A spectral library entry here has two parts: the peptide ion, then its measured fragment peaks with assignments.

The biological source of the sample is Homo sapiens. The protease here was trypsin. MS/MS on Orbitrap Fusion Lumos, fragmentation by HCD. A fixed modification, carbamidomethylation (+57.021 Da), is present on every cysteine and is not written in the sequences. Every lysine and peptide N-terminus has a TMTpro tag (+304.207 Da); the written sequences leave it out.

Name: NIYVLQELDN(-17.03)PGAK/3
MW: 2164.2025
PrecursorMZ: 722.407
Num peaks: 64
136.076 309 immonium Y
155.081 31 int. PG
178.400 35
178.404 275
178.410 900
185.165 31
191.081 33
225.123 49
226.118 52 int. PGA
230.170 62
233.180 33
235.071 95
240.098 45 int. QE-H2O
241.082 48
242.150 137 int. LQ
253.081 41
258.108 156 int. QE
305.214 153 tag ion
329.714 38
338.720 219 y4^2
348.206 121
354.166 31
371.192 66 int. LQE
378.714 281 y5-NH3^2
388.288 180
397.740 145
419.258 184 b1
451.320 402 y1
454.283 32
504.346 84 a2
522.357 360 y2
532.341 548 b2
579.379 258 y3
583.336 40
609.358 37
630.427 33
658.420 90 y4-H2O
666.370 47
667.411 64 a3
676.431 724 y4
695.405 867 b3
708.419 35
766.478 96 a4
793.470 37
794.473 999 b4
801.445 39
822.434 146
822.936 204
888.473 83 y6
907.557 461 b5
916.470 82
929.663 32
1001.556 52 y7
1035.615 106 b6
1130.600 48 y8
1164.659 98 b7
1392.773 48 b9
1393.774 52 b9 iso1
1409.799 40
1483.724 42
1489.748 36
1822.086 60
1886.370 63
1887.701 32
Probability: 90%

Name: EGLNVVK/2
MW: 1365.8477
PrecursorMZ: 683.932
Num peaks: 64
110.071 63
120.081 50
178.407 841
178.413 66
230.170 325
232.177 66
233.180 114
293.175 51
305.215 176 tag ion
323.225 145
388.288 71
406.262 64 a1
418.299 81
434.258 415 b1
440.284 193
451.321 961 y1
459.574 42
476.280 79
491.280 185 b2
525.268 66
546.601 66
546.934 38
547.265 36
550.389 628 y2
552.277 52
553.296 36
568.287 49
576.369 157 a3
589.285 48
604.364 258 b3
649.458 209 y3
674.926 86 p-H2O^2
675.420 209 p-NH3^2
688.856 45
718.407 565 b4
736.453 66
746.474 36 y4-NH3
763.501 293 y4
768.932 56
789.479 158 a5
817.475 709 b5
825.474 39
865.496 42
876.585 77 y5
888.548 56 a6
916.543 721 b6
933.606 327 y6
934.553 63
973.546 43
1062.648 172
1134.682 105
1137.692 216
1187.711 55
1188.699 135
1191.711 46
1192.714 67
1193.720 85
1194.714 121
1204.728 375
1205.722 999
1209.730 605
1210.733 934
1211.738 953
1240.732 37
Probability: 99%

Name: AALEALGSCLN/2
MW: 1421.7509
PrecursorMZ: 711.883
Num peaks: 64
110.071 60
116.017 31
120.081 41
136.076 36
159.092 45
175.119 42
178.405 422
178.412 421
196.072 45
229.118 57 y2-NH3
230.170 71
240.134 40
246.127 211
246.145 163 y2
248.070 66
259.086 31
274.122 117
280.690 42
287.081 116 int. GSC-H2O
305.091 93 int. GSC
305.214 69 tag ion
309.156 31
323.225 81
327.166 52
345.212 203
348.256 37 a1
372.227 35
376.252 141 b1
380.730 258
381.232 324
404.283 42
406.175 41 y3
418.176 40 int. LGSC
418.299 40
420.241 34
437.272 87
447.289 212 b2
451.320 94
465.783 39
466.284 84
560.373 233 b3
583.305 38
661.422 42 a4
684.352 55
689.416 558 b4
732.459 43 a5
742.443 38 b5-H2O
743.445 46
760.452 999 b5
811.450 44
845.539 40 a6
873.536 218 b6
874.539 273
924.534 37
930.558 88 b7
931.561 161
990.597 39
999.579 99 b8-H2O
1000.582 181
1017.590 45 b8
1018.592 99
1069.605 55
1087.614 86
1160.610 40
Probability: 99%

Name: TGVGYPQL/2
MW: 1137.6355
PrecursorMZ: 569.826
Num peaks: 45
115.087 140
136.076 371 immonium Y
171.113 15
178.406 138
178.412 68
181.097 16
193.097 36
197.128 15
198.124 116 int. PQ-CO
199.108 11
226.119 634 int. PQ
230.170 35
233.180 15
242.150 113 y2-H2O
243.134 100 y2-NH3
244.129 22
260.161 97 y2
261.123 10 int. YP
305.214 40 tag ion
310.191 17
339.203 16 y3-H2O
340.187 254 y3-NH3
357.213 503 y3
381.756 15
406.263 83 b1
451.321 73
463.284 135 b2
534.358 89 a3
562.353 220 b3
564.404 50
575.385 18
591.379 14 a4
601.362 10 b4-H2O
618.374 14
619.374 999 b4
665.452 29
675.437 24
725.379 12
736.432 14
754.442 601 a5
762.505 26
782.437 702 b5
917.469 18
945.463 21
1007.547 14 b7
Probability: 99%

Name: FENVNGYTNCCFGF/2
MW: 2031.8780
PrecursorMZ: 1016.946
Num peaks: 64
120.081 180 immonium F
136.076 133 immonium Y
139.050 28
166.086 50 y1
177.102 31
178.064 80
178.406 999
178.413 299
178.416 40
205.097 42 y2-H2O
216.097 54 int. TN
223.108 65 y2
230.170 57
275.081 79 int. NC
280.111 174 int. CF-CO
285.120 35
305.214 41 tag ion
308.106 82 int. CF
321.068 116 int. CC
337.114 38
344.102 41
354.141 43
365.128 75 int. CFG
370.176 36 y3
376.128 65 int. TNC
397.723 41
401.145 28
424.289 51 a1
435.112 39 int. NCC
451.320 54
452.283 179 b1
468.137 45 int. CCF
483.254 98
522.358 28
542.775 28
581.326 157 b2
596.213 26
598.294 29
606.800 50
615.811 27
663.326 30
667.374 29 a3
695.369 389 b3
752.848 43
766.442 114 a4
770.420 30
794.437 336 b4
811.464 28
880.485 34 a5
908.480 249 b5
929.300 28
965.501 311 b6
1083.548 39
1100.569 125 a7
1111.542 58 b7-NH3
1128.565 213 b7
1212.598 50
1229.613 60 b8
1230.614 92
1327.631 31
1343.653 47 b9
1344.656 51 b9 iso1
1413.678 28
1821.448 47
Probability: 99%